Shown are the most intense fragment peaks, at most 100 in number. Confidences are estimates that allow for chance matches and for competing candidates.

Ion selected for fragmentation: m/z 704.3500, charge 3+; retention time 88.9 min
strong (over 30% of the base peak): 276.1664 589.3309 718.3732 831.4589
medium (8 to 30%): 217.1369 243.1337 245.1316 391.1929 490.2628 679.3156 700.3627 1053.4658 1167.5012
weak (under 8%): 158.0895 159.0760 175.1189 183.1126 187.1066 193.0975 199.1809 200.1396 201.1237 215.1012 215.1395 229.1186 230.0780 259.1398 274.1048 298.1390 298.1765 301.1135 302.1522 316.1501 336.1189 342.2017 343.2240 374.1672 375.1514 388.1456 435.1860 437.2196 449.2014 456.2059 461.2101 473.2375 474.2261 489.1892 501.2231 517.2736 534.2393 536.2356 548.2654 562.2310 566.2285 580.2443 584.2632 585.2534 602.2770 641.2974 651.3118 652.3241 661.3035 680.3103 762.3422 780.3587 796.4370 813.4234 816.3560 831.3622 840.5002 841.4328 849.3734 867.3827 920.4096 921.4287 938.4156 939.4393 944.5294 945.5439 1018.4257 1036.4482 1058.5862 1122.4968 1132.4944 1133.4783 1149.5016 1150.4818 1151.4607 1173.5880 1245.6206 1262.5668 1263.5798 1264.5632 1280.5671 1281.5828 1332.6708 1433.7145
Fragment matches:
y1 +R 175.1189
y2 +T 276.1664
y3 +D 391.1929
y4 +V 490.2628
y5 +V 589.3309
y6 +E 718.3732
y7 +L 831.4589
y8 +I 944.5294
y9 +N 1058.5862
b2 +ML 245.1316
b3 +G 302.1522
b5 +YD 580.2443
b6 +V 679.3156
b7 +T 780.3587
b8 +S 867.3827
b9 +A 938.4156
b10 +D 1053.4658
b11 +N 1167.5012
b12 +I 1280.5671
y1-NH3 158.0895
y2-NH3 259.1398
y3-NH3 374.1672
y4-NH3 473.2375
y6-H2O 700.3627
b5-H2O 562.2310
b6-H2O 661.3035
b7-H2O 762.3422
b8-H2O 849.3734
b9-H2O 920.4096
b11-H2O 1149.5016
b11-NH3 1150.4818
b12-H2O 1262.5668
a2 217.1369
internal SA 159.0760
internal VT-H2O 183.1126
internal DV-CO 187.1066
internal VT 201.1237
internal DV 215.1012
internal LE-CO 215.1395
internal EV 229.1186
internal DN 230.0780
internal LE 243.1337
internal SAD 274.1048
internal DVT-H2O 298.1390
internal ADN 301.1135
internal DVT 316.1501
internal GYD 336.1189
internal LEV 342.2017
internal TSAD 375.1514
internal SADN 388.1456
internal GYDV 435.1860
internal LGYD 449.2014
Possible peptides:
1) MLGYDVTSADNILEVVDTR (0.99)
Modified residues: none | Molecular formula: C90H147N23O33S | Mass error: +1.4 ppm | Share of listed intensity explained: 84% | Bonds covered: 16 of 18 | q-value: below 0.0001 | Organism: Sordaria macrospora | Measured neutral mass: 2110.028 Da | Residues the ladder does not order: M1-L2, Y4-D5

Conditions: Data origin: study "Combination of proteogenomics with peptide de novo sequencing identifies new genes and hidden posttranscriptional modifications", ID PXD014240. Taxon: Sordaria macrospora. Sample conditions: strain: R19027 (wild type); genotype: wild type; genome: PRJNA391581; material: mycelium; time: 7 days; medium: BMM liquid medium; method: trypsin digestion, pH 8. The proteins underwent trypsin digestion.